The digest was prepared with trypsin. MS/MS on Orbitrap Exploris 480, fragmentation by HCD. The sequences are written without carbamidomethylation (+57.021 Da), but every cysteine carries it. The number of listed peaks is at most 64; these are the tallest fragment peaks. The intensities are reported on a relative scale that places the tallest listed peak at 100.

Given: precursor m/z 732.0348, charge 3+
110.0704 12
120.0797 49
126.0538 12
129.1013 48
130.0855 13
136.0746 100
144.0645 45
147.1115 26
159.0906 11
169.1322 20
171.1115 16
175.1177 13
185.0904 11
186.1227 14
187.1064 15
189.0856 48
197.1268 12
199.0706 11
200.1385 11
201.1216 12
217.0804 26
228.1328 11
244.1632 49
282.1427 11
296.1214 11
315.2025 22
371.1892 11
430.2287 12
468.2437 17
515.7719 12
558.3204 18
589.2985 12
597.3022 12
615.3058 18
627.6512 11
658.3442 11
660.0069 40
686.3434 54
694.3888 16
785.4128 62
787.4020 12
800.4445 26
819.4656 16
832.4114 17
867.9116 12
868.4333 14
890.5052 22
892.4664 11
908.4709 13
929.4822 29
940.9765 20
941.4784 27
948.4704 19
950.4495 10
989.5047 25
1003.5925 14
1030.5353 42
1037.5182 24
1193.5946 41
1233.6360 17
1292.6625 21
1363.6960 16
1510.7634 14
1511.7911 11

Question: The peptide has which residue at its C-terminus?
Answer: Lysine, i.e. K.

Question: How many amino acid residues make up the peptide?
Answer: 20 amino acid residues.

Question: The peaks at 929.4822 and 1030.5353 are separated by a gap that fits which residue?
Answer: With a residue mass of 101.0477, threonine (T) matches the gap of 101.0531.

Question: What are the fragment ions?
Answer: 147.1115 -> y1+ +K, 244.1632 -> y2+ +P, 315.2025 -> y3+ +A, 430.2287 -> y4+ +D, 558.3204 -> y5+ +K, 800.4445 -> y7+ +LE, 929.4822 -> y8+ +E, 1030.5353 -> y9+ +T, 515.7719 -> y9++, 1193.5946 -> y10+ +Y, 597.3022 -> y10++, 1292.6625 -> y11+ +V, 1363.6960 -> y12+ +A, 1510.7634 -> y13+ +F, 940.9765 -> y17++, 627.6512 -> y17+++, 989.5047 -> y18++ +P, 660.0069 -> y18+++, 217.0804 -> b2+ +DT, 129.1013 -> y1-H2O+, 130.0855 -> y1-NH3+, 199.0706 -> b2-H2O+, 296.1214 -> b3-H2O+, 189.0856 -> a2+, 171.1115 -> int(AV), 185.0904 -> int(PS), 187.1064 -> int(SV), 282.1427 -> int(PPS), 371.1892 -> int(PSSV), 468.2437 -> int(PPSSV), 615.3058 -> int(PPSSVF), 120.0797 -> immonium F, 136.0746 -> immonium Y, 941.4784 -> y17++ isotope

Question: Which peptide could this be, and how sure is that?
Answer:
1. DTPPSSVFAVYTELEKDAPK, probability 0.99